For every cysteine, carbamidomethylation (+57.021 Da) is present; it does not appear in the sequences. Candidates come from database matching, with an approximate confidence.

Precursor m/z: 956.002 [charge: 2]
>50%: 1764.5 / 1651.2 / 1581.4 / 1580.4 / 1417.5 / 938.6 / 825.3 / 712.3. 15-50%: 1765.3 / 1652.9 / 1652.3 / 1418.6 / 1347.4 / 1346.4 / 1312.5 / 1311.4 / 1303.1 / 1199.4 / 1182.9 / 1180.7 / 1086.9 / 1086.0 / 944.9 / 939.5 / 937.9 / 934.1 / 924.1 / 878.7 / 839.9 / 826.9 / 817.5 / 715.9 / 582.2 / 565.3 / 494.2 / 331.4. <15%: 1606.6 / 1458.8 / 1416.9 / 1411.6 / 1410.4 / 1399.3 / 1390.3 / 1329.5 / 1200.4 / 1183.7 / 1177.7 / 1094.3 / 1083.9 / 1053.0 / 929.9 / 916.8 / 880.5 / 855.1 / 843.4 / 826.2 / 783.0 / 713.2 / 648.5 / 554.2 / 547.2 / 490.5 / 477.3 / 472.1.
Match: DVNTAVMELLIM(+15.99)AYALK (almost certain)
Mods: oxidation on M12; Formula: C85H143N19O26S2; Explained intensity: 39%; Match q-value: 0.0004; Organism: Homo sapiens; Precursor neutral mass: 1909.989 Da
Fragment assignments: 331.4 [y3], 477.3 [y4-17], 494.2 [y4], 547.2 [y5-18], 565.3 [y5], 582.2 [b6-18], 712.3 [y6], 783.0 [y14-18^2+], 825.3 [y7], 826.2 [y7 isotope], 843.4 [b8-17], 938.6 [y8], 939.5 [y8 isotope], 1180.7 [y10], 1199.4 [b11], 1200.4 [b11 isotope], 1311.4 [y11], 1329.5 [b12-17], 1346.4 [b12], 1347.4 [b12 isotope], 1417.5 [b13], 1418.6 [b13 isotope]

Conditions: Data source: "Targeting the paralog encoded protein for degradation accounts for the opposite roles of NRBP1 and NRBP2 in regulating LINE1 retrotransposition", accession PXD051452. Sample source (organism): Homo sapiens. Experimental condition: strain: MCF-7; material: cells; extract: immunoprecipitate, in-gel trypsin digest. Peptides were produced with trypsin as the protease. Expect fragment mass errors of up to 0.5 m/z.